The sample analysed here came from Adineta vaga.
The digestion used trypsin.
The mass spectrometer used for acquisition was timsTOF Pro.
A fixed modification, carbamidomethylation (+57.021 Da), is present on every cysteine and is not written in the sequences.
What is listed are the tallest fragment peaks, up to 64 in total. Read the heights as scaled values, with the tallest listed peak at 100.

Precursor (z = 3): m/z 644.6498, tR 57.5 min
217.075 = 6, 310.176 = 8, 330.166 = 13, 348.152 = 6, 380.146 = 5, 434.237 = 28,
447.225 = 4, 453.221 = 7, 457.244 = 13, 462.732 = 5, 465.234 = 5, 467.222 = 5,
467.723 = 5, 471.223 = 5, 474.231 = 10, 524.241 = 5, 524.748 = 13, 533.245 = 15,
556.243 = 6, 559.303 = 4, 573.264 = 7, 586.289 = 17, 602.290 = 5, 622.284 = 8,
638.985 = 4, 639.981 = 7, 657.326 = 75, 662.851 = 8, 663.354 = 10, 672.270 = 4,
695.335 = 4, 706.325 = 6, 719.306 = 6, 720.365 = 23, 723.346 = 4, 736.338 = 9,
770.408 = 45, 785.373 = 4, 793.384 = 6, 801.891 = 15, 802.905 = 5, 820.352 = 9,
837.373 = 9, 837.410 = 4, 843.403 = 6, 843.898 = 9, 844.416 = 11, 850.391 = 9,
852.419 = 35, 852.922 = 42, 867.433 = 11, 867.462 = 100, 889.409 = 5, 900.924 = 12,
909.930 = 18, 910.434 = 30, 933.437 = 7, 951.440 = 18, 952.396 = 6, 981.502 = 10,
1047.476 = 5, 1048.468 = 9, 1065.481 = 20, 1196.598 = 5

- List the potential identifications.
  {"LDTYDKNTNPIAEFYK": "firm"}

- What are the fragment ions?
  {"867.462": "y7", "657.326": "y5", "770.408": "y6", "852.922": "y14++ isotope", "852.419": "y14++", "910.434": "y15++ isotope", "434.237": "y7++", "720.365": "y12++", "1065.481": "b9", "951.440": "b8", "909.930": "y15++", "586.289": "y4", "533.245": "b9++", "801.891": "y13++", "330.166": "b3", "457.244": "y3", "900.924": "y15-H2O++", "663.354": "y11++ isotope", "981.502": "y8", "843.898": "y14-NH3++", "850.391": "b7", "1048.468": "b9-NH3", "662.851": "y11++", "310.176": "y2", "933.437": "b8-H2O", "573.264": "b10-NH3++", "843.403": "y14-H2O++", "793.384": "y13-NH3++", "380.146": "int DTY", "467.723": "b8-H2O++ isotope", "1196.598": "y10", "1047.476": "b9-H2O", "524.241": "b9-H2O++", "467.222": "b8-H2O++", "638.985": "precursor-NH3+++"}

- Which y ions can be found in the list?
  y2, y3, y4, y5, y6, y7, y8, y10, y11, y12, y13, y14 and y15.

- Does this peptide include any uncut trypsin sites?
  Count: 1. Location: after K6.